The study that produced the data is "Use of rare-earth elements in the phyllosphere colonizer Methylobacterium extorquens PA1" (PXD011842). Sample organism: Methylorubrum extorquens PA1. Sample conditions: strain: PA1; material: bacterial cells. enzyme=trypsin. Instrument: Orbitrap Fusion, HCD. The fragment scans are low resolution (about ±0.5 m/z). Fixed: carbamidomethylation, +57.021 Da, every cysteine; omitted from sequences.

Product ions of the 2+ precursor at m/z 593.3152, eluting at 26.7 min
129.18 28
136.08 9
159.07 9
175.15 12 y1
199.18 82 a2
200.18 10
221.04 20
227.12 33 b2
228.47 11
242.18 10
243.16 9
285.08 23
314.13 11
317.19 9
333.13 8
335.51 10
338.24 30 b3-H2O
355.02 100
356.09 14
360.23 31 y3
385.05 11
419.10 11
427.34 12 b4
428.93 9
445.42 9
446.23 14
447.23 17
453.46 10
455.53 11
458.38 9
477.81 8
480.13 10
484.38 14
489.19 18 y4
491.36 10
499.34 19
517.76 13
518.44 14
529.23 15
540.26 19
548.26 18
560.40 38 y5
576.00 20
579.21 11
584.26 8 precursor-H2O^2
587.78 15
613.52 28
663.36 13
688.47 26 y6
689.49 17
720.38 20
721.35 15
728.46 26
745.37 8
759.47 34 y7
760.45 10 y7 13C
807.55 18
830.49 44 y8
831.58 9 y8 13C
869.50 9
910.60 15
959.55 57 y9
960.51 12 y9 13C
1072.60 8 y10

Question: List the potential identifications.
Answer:
- ILEAAQAEGQR, probability 99%